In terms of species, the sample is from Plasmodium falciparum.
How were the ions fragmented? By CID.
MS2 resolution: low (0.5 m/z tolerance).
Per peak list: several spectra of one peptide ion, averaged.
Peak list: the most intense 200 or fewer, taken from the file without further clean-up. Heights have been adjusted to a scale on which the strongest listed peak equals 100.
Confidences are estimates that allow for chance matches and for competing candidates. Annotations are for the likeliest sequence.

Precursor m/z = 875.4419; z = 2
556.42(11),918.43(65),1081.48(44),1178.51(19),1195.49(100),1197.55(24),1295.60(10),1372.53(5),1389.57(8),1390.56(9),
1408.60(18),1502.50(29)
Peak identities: 918.43: y8; 1081.48: y9; 1178.51: y10-NH3; 1195.49: y10; 1372.53: b12-NH3; 1389.57: b12; 1390.56: y12-H2O; 1408.60: y12; 1502.50: b13
ID: DILNVNYNNNNTITK
Probability: 0.90
Modified residues: none; Chemical formula: C74H120N22O27; Bond coverage: 6 of 14